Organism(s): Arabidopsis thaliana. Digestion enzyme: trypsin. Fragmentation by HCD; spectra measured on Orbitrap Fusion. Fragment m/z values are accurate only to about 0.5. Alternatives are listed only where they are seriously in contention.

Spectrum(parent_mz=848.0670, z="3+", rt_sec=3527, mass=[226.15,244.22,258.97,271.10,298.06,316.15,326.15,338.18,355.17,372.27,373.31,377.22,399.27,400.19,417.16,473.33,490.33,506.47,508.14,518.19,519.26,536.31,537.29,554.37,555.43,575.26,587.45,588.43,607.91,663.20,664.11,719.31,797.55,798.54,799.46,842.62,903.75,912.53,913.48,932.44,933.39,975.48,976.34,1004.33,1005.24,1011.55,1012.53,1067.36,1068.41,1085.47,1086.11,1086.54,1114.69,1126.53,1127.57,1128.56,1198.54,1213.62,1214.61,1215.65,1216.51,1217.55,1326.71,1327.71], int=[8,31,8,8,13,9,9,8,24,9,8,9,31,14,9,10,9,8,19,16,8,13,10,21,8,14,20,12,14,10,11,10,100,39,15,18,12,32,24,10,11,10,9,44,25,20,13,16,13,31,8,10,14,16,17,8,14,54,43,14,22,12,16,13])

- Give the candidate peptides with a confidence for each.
  1. SGGGGGYGSGSGFGMISDVDPINTKPK (0.99)

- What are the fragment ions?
  - y2, 244.22
- y3, 372.27
- y4, 473.33
- y5, 587.45
- y7, 797.55
- y7++, 399.27
- y8, 912.53
- y9, 1011.55
- y10, 1126.53
- y11, 1213.62
- y12, 1326.71
- y17++, 903.75
- y19++, 975.48
- y20++, 1004.33
- b5, 316.15
- b7, 536.31
- b15, 1216.51
- b26++, 1198.54
- y2-H2O, 226.15
- b5-H2O, 298.06
- b7-H2O, 518.19
- b8-H2O, 575.26
- b10-H2O, 719.31
- b6-H2O or y3-NH3, 355.17
- b14 or y21++, 1085.47
- y7 isotope, 798.54
- y8 isotope, 913.48
- y9 isotope, 1012.53
- y11 isotope, 1214.61
- b15 isotope, 1217.55
- y12 isotope, 1327.71

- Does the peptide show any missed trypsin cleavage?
  None present.

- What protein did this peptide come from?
  Coatomer subunit delta (At5g05010, Q93Y22), residues 201 to 227; it is shared, with other genes numbering 1.

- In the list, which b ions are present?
  b5, b7, b15 and b26.